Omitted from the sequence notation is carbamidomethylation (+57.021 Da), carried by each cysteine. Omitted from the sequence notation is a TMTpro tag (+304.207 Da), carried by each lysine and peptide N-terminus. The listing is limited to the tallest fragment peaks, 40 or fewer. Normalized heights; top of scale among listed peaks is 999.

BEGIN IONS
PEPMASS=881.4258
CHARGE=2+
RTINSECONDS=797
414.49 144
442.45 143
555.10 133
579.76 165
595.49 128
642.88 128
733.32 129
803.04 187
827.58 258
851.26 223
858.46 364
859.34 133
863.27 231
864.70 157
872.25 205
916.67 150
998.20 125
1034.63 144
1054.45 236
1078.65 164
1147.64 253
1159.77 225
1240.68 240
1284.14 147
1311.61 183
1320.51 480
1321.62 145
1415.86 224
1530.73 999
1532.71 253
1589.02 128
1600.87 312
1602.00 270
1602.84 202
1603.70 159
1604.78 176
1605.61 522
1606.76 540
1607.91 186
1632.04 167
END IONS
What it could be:
1. HHEYYLHMDGR (confidence 0.98)
Theoretical neutral mass: 1760.8378 Da | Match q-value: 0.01 | Source protein: ATP-binding cassette sub-family D member 3 (Abcd3, P55096) | Residues: 632-642 | Species: Mus musculus | Measured neutral mass: 1760.837 Da | Order taken from the database: H2-E3, G10-R11
Assignments: a1 at 414.49, b1 at 442.45, b7²⁺ at 642.88, b5 at 1034.63, y8 at 1054.45, b6 at 1147.64, y10 at 1320.51, y10 M+1 at 1321.62, b8 at 1415.86, b9 at 1530.73

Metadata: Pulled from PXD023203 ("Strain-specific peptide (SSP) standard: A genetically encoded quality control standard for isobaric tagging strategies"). Organism(s): Mus musculus. Sample conditions: material: liver; mixed channels: liver from 8 mouse strains (129S1/SvImJ, A/J, C57BL/6J, CAST/EiJ, NOD/ShiLtJ, NZO/HlLtJ, PWK/PhJ, WSB/EiJ). Enzyme: trypsin. Spectra were acquired by CID fragmentation; the instrument was Orbitrap Eclipse. Fragment tolerance: 0.5 m/z.